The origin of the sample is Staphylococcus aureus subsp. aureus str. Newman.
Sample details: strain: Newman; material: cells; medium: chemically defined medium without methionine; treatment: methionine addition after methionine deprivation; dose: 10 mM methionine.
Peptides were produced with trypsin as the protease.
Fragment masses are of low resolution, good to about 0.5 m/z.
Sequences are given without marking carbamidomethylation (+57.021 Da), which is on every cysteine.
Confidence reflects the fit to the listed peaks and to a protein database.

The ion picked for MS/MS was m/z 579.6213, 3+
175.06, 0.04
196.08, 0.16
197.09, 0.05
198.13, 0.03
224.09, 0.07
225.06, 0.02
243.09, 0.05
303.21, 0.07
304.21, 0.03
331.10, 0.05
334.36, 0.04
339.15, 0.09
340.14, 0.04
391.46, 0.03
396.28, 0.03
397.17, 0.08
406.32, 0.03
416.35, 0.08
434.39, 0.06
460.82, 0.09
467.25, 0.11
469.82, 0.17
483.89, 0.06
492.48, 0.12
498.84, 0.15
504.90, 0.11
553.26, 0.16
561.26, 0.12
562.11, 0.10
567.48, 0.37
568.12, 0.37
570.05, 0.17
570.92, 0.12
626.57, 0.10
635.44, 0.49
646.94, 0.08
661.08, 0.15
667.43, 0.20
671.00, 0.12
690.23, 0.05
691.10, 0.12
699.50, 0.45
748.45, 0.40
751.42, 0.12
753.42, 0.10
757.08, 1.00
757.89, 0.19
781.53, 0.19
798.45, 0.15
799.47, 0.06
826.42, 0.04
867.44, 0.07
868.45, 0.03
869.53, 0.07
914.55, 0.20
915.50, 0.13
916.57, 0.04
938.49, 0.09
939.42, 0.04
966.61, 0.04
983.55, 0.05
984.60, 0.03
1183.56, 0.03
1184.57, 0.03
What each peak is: {"y1": 175.06, "y2": 303.21, "y3": 416.35, "y4": 553.26, "y5": 667.43, "y5²⁺": 334.36, "y6": 798.45, "y7": 869.53, "y8": 983.55, "y8²⁺": 492.48, "y11²⁺": 635.44, "y12²⁺": 671.00, "y13²⁺": 699.50, "y14²⁺": 757.08, "b4": 397.17, "y11-H2O²⁺ or b7": 626.57, "y6-NH3 or b15²⁺": 781.53, "y6 isotope": 799.47, "y8 isotope": 984.60}
First choice: (pyro)-QIDGATGQNAMNHIKR [almost certain, 99%]
Modified residues: cyclisation to pyroglutamate on the N-terminus; Elemental formula: C71H117N25O24S; Calculated monoisotopic mass: 1735.8424 Da; Precursor error: -0.2 ppm; Matched intensity: 43%; Backbone bonds with an ion: 12 of 15; Precursor neutral mass: 1735.842 Da